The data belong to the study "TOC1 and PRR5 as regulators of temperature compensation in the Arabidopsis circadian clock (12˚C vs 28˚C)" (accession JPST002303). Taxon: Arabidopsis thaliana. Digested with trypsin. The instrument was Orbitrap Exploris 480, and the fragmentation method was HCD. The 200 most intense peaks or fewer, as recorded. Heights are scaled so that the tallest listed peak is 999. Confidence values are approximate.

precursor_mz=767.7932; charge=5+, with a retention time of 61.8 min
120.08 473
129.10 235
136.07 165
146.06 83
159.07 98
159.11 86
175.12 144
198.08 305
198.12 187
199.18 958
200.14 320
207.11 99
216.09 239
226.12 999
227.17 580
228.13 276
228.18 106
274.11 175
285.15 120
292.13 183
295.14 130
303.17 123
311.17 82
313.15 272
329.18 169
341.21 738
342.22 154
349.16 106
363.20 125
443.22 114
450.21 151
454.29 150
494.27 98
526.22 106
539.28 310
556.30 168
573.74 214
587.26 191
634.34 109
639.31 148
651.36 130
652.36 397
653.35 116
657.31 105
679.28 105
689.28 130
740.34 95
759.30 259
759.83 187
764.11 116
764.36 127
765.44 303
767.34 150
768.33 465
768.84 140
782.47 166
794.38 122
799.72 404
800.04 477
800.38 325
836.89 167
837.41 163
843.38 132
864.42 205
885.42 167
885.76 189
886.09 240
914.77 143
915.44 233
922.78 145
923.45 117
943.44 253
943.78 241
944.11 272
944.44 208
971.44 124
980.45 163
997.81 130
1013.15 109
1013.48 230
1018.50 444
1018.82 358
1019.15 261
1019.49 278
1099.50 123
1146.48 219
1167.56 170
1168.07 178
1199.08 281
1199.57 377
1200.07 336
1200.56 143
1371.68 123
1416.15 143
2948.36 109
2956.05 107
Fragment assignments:
mz,ion
175.12,y1 +R
303.17,y2 +Q
450.21,y3 +M(+15.99)
587.26,y4 +H
843.38,y6 +QQ
971.44,y7 +Q
1099.50,y8 +Q
1199.08,y19 2+
799.72,y19 3+
837.41,y20 3+ +L
885.42,y22 3+ +GS
943.44,y24 3+ +SS
1018.50,y26 3+ +PQ
227.17,b2 +LL
341.21,b3 +N
454.29,b4 +L
782.47,b8
652.36,b7-NH3
765.44,b8-NH3
199.18,a2
198.08,internal-GSA-H2O
216.09,internal-GSA
285.15,internal-NLG
295.14,internal-PQS-H2O
313.15,internal-PQS
329.18,internal-LGSA
228.18,b2 isotope
342.22,b3 isotope
885.76,y22 3+ isotope
886.09,y22 3+ 2nd isotope
943.78,y24 3+ isotope
944.11,y24 3+ 2nd isotope
944.44,y24 3+ 3rd isotope
Leading candidate: LLNLGSALPQSSGSLPTSHHQQLLQQQQQQHM(+15.99)QR
Match probability: 0.90
PTMs: oxidation on M32 | Precursor mass error: -1.2 ppm | Share of listed intensity explained: 41% | Bonds covered: 15 of 33 | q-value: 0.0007 | Observed mass: 3833.930 Da